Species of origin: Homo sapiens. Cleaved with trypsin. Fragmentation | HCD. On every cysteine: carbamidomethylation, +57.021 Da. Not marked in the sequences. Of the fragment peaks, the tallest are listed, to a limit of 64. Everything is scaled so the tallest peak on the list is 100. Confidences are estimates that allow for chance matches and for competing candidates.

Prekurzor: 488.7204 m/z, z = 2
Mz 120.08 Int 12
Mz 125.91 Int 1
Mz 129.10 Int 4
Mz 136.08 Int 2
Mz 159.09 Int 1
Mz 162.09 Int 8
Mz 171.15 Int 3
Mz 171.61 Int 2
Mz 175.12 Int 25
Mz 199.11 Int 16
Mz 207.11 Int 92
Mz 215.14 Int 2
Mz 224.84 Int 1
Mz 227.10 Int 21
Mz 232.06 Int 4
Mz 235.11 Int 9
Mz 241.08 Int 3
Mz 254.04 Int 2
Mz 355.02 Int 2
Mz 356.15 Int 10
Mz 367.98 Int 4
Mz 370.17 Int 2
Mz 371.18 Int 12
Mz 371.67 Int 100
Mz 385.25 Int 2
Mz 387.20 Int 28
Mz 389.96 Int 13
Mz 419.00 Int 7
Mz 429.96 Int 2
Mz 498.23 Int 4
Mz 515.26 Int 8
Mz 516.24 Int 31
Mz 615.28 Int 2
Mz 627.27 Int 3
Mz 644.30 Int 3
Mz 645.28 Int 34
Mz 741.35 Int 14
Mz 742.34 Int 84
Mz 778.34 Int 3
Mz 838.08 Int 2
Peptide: SFPEQ(deam)PDR
Confidence: confident
Molecular formula: C42H61N11O16; Monoisotopic mass: 975.4298 Da; Error: -3.6 ppm; Matched intensity: 81%; Taxon: Homo sapiens; Precursor neutral mass: 975.426 Da
Assignments:
120.08: immonium F
175.12: y1
199.11: internal-PE-CO
207.11: a2
227.10: internal-PE
235.11: b2
356.15: internal-PEQ(deam)
370.17: y3-NH3
371.67: y6^2
387.20: y3
498.23: y4-H2O
516.24: y4
627.27: y5-H2O
645.28: y5
742.34: y6